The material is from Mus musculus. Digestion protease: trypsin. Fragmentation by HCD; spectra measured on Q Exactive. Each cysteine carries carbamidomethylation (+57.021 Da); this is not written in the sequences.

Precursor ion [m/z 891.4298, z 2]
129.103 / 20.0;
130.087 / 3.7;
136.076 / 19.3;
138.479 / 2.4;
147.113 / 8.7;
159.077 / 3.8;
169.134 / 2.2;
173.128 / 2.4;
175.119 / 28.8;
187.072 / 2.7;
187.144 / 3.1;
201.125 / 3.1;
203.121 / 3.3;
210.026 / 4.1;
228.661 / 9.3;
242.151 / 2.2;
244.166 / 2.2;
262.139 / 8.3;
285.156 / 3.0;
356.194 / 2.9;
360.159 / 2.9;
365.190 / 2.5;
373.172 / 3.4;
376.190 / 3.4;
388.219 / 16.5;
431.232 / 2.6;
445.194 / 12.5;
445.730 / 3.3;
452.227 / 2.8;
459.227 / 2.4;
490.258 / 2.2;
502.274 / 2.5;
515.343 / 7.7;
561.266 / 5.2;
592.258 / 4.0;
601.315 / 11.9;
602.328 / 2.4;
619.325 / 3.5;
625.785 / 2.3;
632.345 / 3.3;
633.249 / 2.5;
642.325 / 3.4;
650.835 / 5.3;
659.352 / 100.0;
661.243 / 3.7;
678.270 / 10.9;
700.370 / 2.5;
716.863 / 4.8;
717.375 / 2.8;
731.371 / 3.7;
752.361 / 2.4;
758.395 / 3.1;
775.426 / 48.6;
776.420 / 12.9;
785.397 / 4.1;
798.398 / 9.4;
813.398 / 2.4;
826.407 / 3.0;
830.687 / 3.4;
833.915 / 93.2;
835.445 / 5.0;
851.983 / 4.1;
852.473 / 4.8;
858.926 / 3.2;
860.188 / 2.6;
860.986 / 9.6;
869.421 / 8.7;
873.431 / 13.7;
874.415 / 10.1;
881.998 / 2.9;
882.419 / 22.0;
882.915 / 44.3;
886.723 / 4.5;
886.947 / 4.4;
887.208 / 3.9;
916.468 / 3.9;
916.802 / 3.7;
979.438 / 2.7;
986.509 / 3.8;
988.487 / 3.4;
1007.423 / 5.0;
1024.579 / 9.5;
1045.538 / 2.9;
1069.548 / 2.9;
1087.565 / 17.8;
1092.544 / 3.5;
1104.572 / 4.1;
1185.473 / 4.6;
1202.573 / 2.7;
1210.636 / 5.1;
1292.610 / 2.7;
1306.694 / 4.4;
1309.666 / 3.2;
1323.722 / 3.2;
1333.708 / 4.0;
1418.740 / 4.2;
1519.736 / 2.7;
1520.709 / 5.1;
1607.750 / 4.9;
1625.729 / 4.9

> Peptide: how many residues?
The peptide is 15 residues long.

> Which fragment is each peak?
136.076  immonium Y
159.077  a2+
173.128  int VT-CO
175.119  y1+
187.072  b2+
201.125  int VT
360.159  int LDM
445.730  y7++
502.274  y8++
515.343  y4+
602.328  y10++
650.835  y11-NH3++
659.352  y11++
661.243  b6-NH3+
678.270  b6+
716.863  y12++
758.395  y6-NH3+
775.426  y6+
798.398  y13++
833.915  y14++
873.431  y7-NH3+
882.419  prec-H2O++
882.915  prec-NH3++
979.438  a9+
986.509  y8-NH3+
1007.423  b9+
1087.565  y9-NH3+
1104.572  y9+
1607.750  b14+

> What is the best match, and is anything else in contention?
DAYDNVTLDMELARR
Match confidence: confident, 99%
Competing matches: nothing close

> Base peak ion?
The m/z 659.352 peak is y11++, meaning the last 11 residues (NVTLDMELARR), charge 2+.